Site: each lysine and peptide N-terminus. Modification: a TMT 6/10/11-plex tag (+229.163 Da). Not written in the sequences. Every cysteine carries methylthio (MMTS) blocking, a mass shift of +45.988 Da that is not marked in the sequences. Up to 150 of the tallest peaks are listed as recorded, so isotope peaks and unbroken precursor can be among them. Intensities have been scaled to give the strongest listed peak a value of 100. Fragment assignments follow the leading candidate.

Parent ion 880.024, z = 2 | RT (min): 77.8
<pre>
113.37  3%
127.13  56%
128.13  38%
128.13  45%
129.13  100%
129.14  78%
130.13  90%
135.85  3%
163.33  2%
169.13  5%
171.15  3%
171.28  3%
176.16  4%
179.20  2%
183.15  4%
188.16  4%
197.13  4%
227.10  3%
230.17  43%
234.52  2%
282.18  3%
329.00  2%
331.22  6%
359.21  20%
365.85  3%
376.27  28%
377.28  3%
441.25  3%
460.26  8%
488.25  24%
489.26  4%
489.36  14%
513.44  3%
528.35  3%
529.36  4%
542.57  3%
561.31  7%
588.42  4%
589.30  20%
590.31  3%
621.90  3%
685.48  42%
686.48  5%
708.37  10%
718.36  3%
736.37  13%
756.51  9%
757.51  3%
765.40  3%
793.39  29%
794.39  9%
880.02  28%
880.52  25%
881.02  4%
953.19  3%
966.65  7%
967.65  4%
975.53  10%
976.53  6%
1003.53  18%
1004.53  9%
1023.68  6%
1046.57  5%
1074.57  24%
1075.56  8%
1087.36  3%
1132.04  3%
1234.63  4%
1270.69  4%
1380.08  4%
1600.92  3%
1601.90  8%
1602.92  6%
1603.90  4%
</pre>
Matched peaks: [(376.27, "y1"), (489.36, "y2"), (588.42, "y3"), (685.48, "y4"), (756.51, "y5"), (966.65, "y7"), (1023.68, "y8"), (359.21, "b1"), (488.25, "b2"), (589.30, "b3"), (736.37, "b4"), (793.39, "b5"), (1003.53, "b7"), (1074.57, "b8"), (1270.69, "b10"), (718.36, "b4-H2O"), (331.22, "a1"), (460.26, "a2"), (561.31, "a3"), (708.37, "a4"), (765.40, "a5"), (975.53, "a7"), (1046.57, "a8"), (880.02, "precursor++"), (169.13, "int PV-CO"), (197.13, "int PV"), (282.18, "int PLA"), (230.17, "tag ion"), (127.13, "reporter ion"), (128.13, "reporter ion"), (128.13, "reporter ion"), (129.13, "reporter ion"), (129.14, "reporter ion"), (130.13, "reporter ion"), (377.28, "y1 13C"), (489.26, "b2 13C"), (590.31, "b3 13C"), (686.48, "y4 13C"), (757.51, "y5 13C"), (794.39, "b5 13C"), (880.52, "precursor++ 13C"), (881.02, "precursor++ 13C2"), (967.65, "y7 13C"), (976.53, "a7 13C"), (1004.53, "b7 13C"), (1075.56, "b8 13C")]
Ranking:
#1 EETFGPLAPVIK, probability 99%
Calculated mass: 1758.0333 Da; Intensity explained: 90%; Bonds covered: 10 of 11; Source protein: Succinate-semialdehyde dehydrogenase (ALDH5A1, G1SIY9); Residues: 424-435; Organism: Oryctolagus cuniculus; Precursor neutral mass: 1758.033 Da

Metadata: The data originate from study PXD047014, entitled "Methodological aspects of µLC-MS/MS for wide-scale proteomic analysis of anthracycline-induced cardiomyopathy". organism=Oryctolagus cuniculus. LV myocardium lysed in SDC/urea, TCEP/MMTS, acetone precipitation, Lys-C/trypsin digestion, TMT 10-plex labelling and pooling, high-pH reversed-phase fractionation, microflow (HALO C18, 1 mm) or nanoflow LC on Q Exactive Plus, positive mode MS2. Sample conditions: strain: New Zealand White; material: left ventricular myocardium; tmt channels: daunorubicin-treated and saline control, 3 animals each. Digestion protease: trypsin. Which fragmentation method? HCD.